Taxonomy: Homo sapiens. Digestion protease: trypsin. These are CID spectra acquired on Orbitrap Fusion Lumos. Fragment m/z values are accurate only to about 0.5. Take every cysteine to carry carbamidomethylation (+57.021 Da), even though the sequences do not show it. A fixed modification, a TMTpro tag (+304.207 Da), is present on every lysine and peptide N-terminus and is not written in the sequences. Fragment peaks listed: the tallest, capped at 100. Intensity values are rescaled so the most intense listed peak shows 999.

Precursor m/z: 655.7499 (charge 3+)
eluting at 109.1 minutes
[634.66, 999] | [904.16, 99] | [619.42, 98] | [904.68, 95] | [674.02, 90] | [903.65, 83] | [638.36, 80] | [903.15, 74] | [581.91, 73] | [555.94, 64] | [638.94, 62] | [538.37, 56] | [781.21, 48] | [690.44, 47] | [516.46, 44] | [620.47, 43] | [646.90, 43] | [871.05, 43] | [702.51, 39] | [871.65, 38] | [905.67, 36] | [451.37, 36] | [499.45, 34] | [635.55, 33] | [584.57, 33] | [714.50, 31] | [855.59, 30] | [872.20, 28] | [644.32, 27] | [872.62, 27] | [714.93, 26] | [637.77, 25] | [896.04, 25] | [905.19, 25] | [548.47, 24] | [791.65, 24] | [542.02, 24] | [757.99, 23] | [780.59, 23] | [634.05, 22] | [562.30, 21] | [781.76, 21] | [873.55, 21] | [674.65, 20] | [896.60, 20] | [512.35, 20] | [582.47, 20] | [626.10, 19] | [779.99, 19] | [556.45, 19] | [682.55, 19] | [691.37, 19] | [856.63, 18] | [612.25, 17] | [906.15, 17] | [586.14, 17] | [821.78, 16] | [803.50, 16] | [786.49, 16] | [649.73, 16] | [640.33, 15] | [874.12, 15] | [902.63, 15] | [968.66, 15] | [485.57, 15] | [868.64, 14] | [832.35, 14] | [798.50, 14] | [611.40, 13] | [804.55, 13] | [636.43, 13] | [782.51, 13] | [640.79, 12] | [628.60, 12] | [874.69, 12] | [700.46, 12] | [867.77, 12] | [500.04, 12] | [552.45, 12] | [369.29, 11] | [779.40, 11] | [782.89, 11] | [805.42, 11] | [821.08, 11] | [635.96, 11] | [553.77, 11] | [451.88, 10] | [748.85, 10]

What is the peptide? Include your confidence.
KLFIGM(+15.99)ISK
Certainty: 90%
Competing matches: none close

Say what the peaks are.
ion	m/z
b4++	555.94
y2	538.37
y1	451.37
b5++	584.57
b7++	714.50
y5	855.59
b8++	757.99
y5 isotope	856.63

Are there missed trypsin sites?
1 missed: after K1.

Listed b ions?
b4, b5, b7 and b8.

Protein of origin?
CUGBP Elav-like family member 1 (CELF1, Q92879), residues 109 to 117.

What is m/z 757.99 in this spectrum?
Peak m/z 757.99 -> b8++: the first 8 residues (KLFIGMIS), charge 2+.